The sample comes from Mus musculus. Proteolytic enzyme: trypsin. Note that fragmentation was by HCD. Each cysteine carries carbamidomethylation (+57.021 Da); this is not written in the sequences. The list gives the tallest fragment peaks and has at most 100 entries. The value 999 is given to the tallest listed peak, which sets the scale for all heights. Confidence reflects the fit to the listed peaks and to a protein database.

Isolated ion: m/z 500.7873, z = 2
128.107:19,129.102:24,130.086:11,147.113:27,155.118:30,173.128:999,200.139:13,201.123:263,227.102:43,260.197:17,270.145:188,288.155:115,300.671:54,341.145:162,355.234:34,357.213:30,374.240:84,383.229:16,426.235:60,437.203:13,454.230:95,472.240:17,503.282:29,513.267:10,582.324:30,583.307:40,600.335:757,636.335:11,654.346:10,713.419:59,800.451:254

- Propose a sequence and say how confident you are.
  SLSIPENLK - very strong, 99%

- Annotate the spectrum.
  y1 147.113 | y2 260.197 | y3 374.240 | y4 503.282 | y5 600.335 | y5²⁺ 300.671 | y6 713.419 | y6²⁺ 357.213 | y7 800.451 | b2 201.123 | b3 288.155 | y1-H2O 129.102 | y1-NH3 130.086 | y5-H2O 582.324 | y5-NH3 583.307 | b3-H2O 270.145 | b4-H2O 383.229 | a2 173.128 | internal PE 227.102 | internal PEN 341.145 | internal IPEN 454.230

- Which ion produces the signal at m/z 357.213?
  m/z: 357.213 | Ion: y6²⁺ | Description: the last 6 residues (IPENLK), charge 2+

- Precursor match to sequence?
  Expected m/z 500.7873; deviation 0.0 ppm.